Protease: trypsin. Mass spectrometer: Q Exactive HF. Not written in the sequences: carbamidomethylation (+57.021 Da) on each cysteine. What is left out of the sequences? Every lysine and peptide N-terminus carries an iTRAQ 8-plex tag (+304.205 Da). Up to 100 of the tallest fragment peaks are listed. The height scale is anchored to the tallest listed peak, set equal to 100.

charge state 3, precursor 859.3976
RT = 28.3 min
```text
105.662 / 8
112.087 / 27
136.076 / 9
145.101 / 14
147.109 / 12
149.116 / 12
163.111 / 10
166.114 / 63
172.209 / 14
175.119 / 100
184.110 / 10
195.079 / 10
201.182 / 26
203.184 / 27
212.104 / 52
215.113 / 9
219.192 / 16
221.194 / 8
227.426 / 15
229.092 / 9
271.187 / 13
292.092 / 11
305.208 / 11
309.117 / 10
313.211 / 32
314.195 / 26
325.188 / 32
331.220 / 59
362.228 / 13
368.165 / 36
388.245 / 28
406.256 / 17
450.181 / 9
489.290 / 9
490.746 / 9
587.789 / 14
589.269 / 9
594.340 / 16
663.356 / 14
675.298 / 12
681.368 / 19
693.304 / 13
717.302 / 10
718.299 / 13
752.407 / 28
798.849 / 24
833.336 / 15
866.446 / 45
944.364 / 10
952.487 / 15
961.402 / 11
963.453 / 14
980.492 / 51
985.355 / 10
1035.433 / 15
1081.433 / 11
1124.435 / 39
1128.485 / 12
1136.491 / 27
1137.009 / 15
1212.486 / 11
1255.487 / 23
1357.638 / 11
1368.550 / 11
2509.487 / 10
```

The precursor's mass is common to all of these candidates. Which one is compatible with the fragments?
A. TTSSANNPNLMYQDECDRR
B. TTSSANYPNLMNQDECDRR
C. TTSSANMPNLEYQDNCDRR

The answer is A. Ion types: b and y; matched: 13 for A, 10 for B and 9 for C.

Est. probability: 99%
Assigned peaks:
y1: 175.119
y2: 331.220
y2^2+: 166.114
y5^2+: 368.165
y10^2+: 693.304
y12^2+: 798.849
y17^2+: 1035.433
b1: 406.256
b3: 594.340
b4: 681.368
b5: 752.407
b6: 866.446
b7: 980.492
y2-H2O: 313.211
y2-NH3: 314.195
y3-NH3^2+: 215.113
y5-H2O: 717.302
y5-NH3: 718.299
y6-NH3: 833.336
y8-NH3: 1124.435
y9-NH3: 1255.487
y10-NH3: 1368.550
b2-H2O: 489.290
b4-H2O: 663.356
b7-NH3: 963.453
internal-NP-CO: 184.110
internal-NP: 212.104
internal-NN: 229.092
internal-PNL: 325.188
immonium R-NH3: 112.087
immonium Y: 136.076